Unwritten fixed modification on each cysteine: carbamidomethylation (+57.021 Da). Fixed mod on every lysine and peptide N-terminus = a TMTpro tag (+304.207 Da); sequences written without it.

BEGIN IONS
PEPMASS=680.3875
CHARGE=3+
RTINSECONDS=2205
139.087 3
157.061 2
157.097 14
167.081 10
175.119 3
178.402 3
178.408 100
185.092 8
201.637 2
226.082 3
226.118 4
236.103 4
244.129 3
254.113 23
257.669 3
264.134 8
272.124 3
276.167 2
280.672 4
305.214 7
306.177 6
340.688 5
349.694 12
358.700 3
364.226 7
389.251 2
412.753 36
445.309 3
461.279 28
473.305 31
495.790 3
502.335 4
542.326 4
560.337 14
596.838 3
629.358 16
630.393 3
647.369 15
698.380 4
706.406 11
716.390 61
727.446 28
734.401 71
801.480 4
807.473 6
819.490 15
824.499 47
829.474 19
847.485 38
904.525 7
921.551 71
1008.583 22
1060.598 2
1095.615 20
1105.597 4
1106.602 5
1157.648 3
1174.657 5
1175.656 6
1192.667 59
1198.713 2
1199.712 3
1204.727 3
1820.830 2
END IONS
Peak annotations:
175.119: y1
276.167: y2
389.251: y3
502.335: y4
630.393: y5
727.446: y6
364.226: y6^2+
824.499: y7
412.753: y7^2+
921.551: y8
461.279: y8^2+
1008.583: y9
1095.615: y10
1192.667: y11
596.838: y11^2+
473.305: b2
560.337: b3
647.369: b4
734.401: b5
847.485: b6
807.473: y7-17
904.525: y8-17
495.790: y9-18^2+
1174.657: y11-18
542.326: b3-18
629.358: b4-18
716.390: b5-18
829.474: b6-18
445.309: a2
706.406: a5
819.490: a6
157.097: internal PS-28
167.081: internal PS-18
185.092: internal PS
226.118: internal PQ
254.113: internal PSS-18
272.124: internal PSS
305.214: intact tag
1175.656: y11-18 M+1
Proposed sequence: PASSSLPSSPPPQLLTR, secure
Chemical formula: C84[13C]7H152N22[15N]2O28 | Calculated mass: 2038.1383 Da | Explained intensity: 79% | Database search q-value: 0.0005 | From protein: Nuclear pore complex protein Nup88 (NUP88, Q99567) | Species: Homo sapiens | Neutral mass: 2038.141 Da | Residues whose order the peaks leave open: P1-A2

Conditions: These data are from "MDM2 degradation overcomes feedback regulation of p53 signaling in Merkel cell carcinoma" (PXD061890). Source organism: Homo sapiens. Proteolytic enzyme: trypsin. The instrument in this experiment was Orbitrap Fusion Lumos; ions were fragmented by HCD.